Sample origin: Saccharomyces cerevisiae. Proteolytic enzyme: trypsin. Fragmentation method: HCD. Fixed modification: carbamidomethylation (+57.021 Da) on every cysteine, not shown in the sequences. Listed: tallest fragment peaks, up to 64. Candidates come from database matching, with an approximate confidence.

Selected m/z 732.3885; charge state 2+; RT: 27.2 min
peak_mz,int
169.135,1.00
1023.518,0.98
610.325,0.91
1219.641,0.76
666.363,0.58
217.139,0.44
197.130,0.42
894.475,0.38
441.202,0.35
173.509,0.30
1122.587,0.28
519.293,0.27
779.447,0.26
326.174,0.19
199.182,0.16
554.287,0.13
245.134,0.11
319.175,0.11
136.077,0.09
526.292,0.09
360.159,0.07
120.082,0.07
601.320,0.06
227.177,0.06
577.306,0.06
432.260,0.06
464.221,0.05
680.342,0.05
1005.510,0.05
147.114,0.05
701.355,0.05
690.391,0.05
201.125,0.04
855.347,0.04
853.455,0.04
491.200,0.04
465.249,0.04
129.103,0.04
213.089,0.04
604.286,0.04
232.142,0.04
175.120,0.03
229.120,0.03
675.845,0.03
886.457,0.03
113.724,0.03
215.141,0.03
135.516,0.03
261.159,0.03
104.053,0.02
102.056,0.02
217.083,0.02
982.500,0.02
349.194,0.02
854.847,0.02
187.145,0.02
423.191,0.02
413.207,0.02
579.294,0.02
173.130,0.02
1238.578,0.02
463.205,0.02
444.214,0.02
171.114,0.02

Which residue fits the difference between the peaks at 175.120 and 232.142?
A residue mass of 57.021, that of glycine (G), matches the observed gap of 57.022.

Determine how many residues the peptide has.
Residue count: 13.

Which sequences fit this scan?
1. LMPVEDIFSISGR, 99%

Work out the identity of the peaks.
175.120 = y1 +R, 232.142 = y2 +G, 319.175 = y3 +S, 432.260 = y4 +I, 519.293 = y5 +S, 666.363 = y6 +F, 779.447 = y7 +I, 894.475 = y8 +D, 1023.518 = y9 +E, 1122.587 = y10 +V, 1219.641 = y11 +P, 610.325 = y11++, 675.845 = y12++ +M, 245.134 = b2 +LM, 1005.510 = y9-H2O, 601.320 = y11-H2O++, 217.139 = a2, 169.135 = int(PV-CO), 173.130 = int(SI-CO), 197.130 = int(PV), 201.125 = int(SI), 229.120 = int(VE), 326.174 = int(PVE), 441.202 = int(PVED), 554.287 = int(PVEDI), 701.355 = int(PVEDIF), 102.056 = imm(E), 104.053 = imm(M), 120.082 = imm(F)